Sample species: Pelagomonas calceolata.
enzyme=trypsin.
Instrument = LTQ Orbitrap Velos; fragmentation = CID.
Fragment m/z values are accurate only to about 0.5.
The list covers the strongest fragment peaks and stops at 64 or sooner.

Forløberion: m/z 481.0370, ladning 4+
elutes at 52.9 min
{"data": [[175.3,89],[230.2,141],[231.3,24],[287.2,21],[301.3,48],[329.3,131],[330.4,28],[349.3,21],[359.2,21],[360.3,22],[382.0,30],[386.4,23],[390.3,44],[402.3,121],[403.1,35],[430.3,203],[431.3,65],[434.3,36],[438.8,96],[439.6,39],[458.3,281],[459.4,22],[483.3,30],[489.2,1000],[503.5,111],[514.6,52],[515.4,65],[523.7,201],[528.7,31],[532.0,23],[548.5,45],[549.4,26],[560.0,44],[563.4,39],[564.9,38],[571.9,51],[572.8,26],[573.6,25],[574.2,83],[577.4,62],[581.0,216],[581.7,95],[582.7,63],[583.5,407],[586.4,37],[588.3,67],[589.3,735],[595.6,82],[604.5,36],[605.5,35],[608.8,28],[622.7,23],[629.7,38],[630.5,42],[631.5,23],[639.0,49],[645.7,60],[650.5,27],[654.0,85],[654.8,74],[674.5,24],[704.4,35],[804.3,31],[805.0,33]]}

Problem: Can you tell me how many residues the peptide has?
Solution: It has 12 residues.

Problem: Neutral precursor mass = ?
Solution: 1920.119 Da [(m/z − 1.00728) × 4].

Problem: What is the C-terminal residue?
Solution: It is arginine (R).

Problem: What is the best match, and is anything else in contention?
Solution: (+229.16)-VEFRDEIASLK(+229.16)R
Confidence in the match: 0.99

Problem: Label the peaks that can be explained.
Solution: 175.3 [y1], 402.3 [y5^2+], 523.7 [y7^2+], 581.0 [y8^2+], 329.3 [b1], 458.3 [b2], 438.8 [b5^2+], 503.5 [b6^2+], 595.6 [b8^2+], 583.5 [b11^3+], 301.3 [a1], 430.3 [a2], 459.4 [b2 isotope]